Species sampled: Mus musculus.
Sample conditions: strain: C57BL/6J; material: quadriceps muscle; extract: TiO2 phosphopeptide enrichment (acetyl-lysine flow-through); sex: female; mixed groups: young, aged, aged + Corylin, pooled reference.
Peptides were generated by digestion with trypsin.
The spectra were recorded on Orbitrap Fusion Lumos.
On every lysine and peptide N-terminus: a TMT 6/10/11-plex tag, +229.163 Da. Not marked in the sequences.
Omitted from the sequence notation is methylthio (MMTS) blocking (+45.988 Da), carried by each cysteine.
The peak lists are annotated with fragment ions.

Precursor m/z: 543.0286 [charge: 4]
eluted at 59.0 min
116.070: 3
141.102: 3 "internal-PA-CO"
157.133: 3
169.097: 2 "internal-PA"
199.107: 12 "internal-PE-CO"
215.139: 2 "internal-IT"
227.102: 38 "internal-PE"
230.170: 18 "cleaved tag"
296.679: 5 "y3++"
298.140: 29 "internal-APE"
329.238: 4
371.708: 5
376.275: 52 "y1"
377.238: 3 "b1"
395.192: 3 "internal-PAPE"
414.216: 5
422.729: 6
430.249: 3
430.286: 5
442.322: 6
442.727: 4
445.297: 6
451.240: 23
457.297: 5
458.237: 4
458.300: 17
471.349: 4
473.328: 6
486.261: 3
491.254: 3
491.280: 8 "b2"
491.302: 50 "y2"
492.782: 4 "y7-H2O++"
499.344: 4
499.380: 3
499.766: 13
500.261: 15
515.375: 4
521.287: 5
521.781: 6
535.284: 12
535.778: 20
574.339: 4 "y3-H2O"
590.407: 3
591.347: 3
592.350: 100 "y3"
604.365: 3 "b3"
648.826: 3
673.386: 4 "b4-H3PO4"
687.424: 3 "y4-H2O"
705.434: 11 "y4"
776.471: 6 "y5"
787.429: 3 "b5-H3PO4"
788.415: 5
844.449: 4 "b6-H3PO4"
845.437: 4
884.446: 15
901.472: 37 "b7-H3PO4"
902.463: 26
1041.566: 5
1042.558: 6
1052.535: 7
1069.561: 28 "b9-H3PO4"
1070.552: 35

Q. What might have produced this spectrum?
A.
#1 FNIS[+79.9663]NGGPAPEAITDK (99%)

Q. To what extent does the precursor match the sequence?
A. Taking 543.0303 as the calculated m/z, the error equals -3.1 ppm.